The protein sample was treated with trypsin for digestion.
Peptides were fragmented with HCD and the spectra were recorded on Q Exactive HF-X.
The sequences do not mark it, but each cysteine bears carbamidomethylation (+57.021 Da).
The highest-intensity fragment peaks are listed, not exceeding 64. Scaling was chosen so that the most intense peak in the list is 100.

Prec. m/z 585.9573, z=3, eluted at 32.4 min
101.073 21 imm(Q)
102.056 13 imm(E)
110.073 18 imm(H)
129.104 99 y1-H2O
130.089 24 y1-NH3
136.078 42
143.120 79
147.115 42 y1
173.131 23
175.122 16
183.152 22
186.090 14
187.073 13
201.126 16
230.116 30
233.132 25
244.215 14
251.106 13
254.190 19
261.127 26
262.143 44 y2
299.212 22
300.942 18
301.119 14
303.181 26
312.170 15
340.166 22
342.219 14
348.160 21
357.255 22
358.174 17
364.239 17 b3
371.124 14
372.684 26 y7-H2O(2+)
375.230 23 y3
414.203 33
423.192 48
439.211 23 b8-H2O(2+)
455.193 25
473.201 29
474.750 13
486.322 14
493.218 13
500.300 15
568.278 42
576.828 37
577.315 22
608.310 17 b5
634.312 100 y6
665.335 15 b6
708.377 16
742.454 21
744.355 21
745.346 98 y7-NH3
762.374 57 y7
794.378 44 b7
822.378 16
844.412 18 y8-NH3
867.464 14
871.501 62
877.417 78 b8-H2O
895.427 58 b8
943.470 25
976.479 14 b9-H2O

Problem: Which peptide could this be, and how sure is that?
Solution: ILHDEGETVQGSDIDK, probability 0.99

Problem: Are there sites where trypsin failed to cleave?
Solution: No site was missed.